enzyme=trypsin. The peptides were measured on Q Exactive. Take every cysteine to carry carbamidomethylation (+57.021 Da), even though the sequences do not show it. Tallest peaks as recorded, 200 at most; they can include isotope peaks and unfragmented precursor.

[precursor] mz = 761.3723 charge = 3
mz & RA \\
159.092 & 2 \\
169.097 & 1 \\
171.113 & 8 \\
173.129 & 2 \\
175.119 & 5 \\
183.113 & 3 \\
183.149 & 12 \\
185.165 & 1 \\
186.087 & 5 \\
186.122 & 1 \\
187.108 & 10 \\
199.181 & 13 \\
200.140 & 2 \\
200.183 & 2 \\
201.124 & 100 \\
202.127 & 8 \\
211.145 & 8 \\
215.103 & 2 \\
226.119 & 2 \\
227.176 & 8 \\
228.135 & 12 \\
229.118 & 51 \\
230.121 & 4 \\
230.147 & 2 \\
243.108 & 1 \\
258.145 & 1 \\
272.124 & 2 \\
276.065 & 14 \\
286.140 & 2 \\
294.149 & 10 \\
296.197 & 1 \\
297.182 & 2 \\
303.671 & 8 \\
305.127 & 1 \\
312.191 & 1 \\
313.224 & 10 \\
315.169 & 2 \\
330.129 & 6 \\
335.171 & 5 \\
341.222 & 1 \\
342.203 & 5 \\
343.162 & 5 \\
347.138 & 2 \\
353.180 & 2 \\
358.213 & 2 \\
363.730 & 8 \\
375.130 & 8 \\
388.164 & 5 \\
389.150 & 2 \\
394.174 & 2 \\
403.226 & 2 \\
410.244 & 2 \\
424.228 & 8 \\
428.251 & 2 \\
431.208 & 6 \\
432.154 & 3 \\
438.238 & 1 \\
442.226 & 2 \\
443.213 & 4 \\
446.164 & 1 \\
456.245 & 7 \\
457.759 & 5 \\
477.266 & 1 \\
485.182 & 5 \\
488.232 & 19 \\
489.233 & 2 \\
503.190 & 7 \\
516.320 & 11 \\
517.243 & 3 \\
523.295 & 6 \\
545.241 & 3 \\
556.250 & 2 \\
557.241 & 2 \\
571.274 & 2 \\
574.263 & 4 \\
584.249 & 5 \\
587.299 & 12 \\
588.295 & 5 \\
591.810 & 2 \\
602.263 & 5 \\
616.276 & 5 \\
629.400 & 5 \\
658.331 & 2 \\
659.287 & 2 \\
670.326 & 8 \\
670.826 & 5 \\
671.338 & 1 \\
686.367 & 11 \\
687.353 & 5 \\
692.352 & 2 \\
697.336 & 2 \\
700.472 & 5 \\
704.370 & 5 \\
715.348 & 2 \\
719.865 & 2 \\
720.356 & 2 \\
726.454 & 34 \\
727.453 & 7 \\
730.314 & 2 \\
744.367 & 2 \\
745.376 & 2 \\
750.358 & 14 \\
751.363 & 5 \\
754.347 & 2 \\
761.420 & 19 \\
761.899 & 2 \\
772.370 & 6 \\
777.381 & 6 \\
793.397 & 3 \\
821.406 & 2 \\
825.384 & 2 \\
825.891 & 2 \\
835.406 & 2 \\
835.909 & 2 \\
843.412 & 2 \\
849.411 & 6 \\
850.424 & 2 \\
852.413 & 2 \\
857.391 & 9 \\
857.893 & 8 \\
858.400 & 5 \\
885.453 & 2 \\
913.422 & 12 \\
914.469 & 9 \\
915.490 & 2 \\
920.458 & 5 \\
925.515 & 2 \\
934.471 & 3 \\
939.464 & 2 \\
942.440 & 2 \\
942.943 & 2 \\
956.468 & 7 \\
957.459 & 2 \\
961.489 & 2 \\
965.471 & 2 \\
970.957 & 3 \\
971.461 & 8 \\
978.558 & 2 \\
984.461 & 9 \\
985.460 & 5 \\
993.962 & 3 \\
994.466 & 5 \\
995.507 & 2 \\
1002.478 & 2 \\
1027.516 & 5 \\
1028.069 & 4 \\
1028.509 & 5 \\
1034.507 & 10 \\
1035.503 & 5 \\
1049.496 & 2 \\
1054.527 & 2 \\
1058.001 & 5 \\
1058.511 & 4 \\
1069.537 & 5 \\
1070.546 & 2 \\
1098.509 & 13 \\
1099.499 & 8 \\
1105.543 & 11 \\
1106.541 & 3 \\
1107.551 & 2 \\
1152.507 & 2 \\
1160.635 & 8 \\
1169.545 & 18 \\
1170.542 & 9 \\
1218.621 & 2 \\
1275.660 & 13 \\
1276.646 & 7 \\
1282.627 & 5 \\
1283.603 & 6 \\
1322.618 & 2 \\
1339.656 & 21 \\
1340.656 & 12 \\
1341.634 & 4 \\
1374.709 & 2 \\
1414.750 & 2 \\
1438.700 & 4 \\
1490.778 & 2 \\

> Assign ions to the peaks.
ion	m/z
internal-LG	171.11
internal-AN	186.09
internal-DV-CO	187.11
internal-IL-CO	199.18
internal-IL-CO isotope	200.18
a2+	201.12
a2+ isotope	202.13
internal-DV	215.10
internal-IL	227.18
internal-LGG	228.14
b2+	229.12
b2+ isotope	230.12
internal-DVG	272.12
internal-CD	276.07
y2+	294.15
internal-ILGG	341.22
b3+	342.20
internal-GGIC	388.16
internal-ICD	389.15
y4-CH4SO+	424.23
a5+	428.25
y3+	431.21
internal-CDVG	432.15
b5-H2O+	438.24
b5+	456.25
y4+	488.23
y4+ isotope	489.23
y5+	587.30
y12++	670.33
y12++ isotope	670.83
y6-CH4SO+	686.37
y13++	719.87
y14-CH4SO++	745.38
y6+	750.36
y6+ isotope	751.36
y14++	777.38
y15++	857.39
y15++ isotope	857.89
y15++ 2nd isotope	858.40
y7+	913.42
y17++	942.44
y17++ isotope	942.94
y18++	970.96
y8+	984.46
y8+ isotope	985.46
y9-CH4SO+	1034.51
y9-CH4SO+ isotope	1035.50
y9+	1098.51
y10-CH4SO+	1105.54
y10-CH4SO+ isotope	1106.54
y10-CH4SO+ 2nd isotope	1107.55
y10-NH3+	1152.51
y10+	1169.55
y10+ isotope	1170.54
y11-CH4SO+	1218.62
y11+	1282.63
y12-NH3+	1322.62
y12+	1339.66
y12+ isotope	1340.66
y13+	1438.70

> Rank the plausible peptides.
DILGGICDVGLANAYYVGHM[Oxidation]K [99%]

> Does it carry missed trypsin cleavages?
Missed cleavages: none.

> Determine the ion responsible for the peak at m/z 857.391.
The m/z 857.391 peak is y15++, meaning the last 15 residues (CDVGLANAYYVGHMK), charge 2+.

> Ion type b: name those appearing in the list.
b2, b3 and b5.